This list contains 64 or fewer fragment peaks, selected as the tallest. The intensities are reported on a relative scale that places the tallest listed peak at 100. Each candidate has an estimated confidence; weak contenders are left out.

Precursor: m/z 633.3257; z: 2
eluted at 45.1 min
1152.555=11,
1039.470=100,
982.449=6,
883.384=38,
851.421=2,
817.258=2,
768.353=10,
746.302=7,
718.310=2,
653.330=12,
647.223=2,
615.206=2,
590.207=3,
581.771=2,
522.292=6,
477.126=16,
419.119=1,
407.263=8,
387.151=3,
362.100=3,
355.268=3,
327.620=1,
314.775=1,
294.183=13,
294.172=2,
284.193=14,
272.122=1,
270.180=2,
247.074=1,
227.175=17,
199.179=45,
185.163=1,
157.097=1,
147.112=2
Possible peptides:
#1 LLGVDDMDIFK (50%)
#2 ILGVDDMDIFK (50%)
Leucine and isoleucine cannot be told apart here.
Observed mass: 1264.637 Da
Assignments, taking the likeliest candidate: [(147.112, "y1"), (294.183, "y2"), (407.263, "y3"), (522.292, "y4"), (653.330, "y5"), (768.353, "y6"), (883.384, "y7"), (982.449, "y8"), (1039.470, "y9"), (1152.555, "y10"), (227.175, "b2"), (284.193, "b3"), (199.179, "a2"), (157.097, "int(GV)"), (247.074, "int(DM)"), (270.180, "int(LGV)"), (272.122, "int(GVD)"), (362.100, "int(DDM)"), (387.151, "int(GVDD)"), (477.126, "int(DDMD)")]

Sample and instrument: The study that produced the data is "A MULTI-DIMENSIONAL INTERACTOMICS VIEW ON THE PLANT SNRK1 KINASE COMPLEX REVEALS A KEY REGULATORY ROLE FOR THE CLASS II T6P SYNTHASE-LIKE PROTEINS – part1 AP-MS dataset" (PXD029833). Taxon: Arabidopsis thaliana. The digest was prepared with trypsin.